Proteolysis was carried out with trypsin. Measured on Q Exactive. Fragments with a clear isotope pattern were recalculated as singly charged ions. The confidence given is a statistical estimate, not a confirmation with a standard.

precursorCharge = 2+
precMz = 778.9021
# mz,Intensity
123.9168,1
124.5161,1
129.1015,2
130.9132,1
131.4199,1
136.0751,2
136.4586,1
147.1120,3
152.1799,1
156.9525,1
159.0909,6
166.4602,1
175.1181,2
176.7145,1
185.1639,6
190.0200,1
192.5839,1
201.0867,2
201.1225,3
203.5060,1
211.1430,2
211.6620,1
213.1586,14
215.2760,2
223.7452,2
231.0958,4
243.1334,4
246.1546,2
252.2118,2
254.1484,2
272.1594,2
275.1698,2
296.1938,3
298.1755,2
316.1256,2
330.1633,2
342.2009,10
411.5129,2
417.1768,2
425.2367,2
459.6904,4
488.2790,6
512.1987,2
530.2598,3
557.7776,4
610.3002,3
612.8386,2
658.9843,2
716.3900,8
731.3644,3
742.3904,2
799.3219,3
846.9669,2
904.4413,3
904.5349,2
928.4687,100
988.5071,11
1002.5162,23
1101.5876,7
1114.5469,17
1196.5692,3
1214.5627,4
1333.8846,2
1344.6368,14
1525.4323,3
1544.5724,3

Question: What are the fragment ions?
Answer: 928.4687: y8 | 1114.5469: y9 | 1344.6368: y11 | 213.1586: b2 | 342.2009: LDL internal | 716.3900: y6 | 159.0909: imm. W | 488.2790: y4 | 185.1639: a2 | 243.1334: LE internal | 231.0958: TE internal | 557.7776: y9^2+ | 296.1938: b3-18 | 201.1225: VT internal | 316.1256: EW internal | 425.2367: b4-18 | 330.1633: VTE internal | 246.1546: y2 | 175.1181: y1 | 417.1768: TEW internal | 201.0867: EA internal

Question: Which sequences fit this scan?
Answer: {"IVTEWPDLDLEAR": "very high"}

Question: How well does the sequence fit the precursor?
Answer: Since the calculated m/z is 778.9014, the error works out to +0.9 ppm.

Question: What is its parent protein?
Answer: UDP-glucose:glycoprotein glucosyltransferase (UGGT, Q0WL80), residues 1554 to 1566; number of other genes with the same peptide: 4.

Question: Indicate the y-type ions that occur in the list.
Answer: y1, y2, y4, y6, y8, y9 and y11.

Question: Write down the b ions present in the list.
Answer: b2.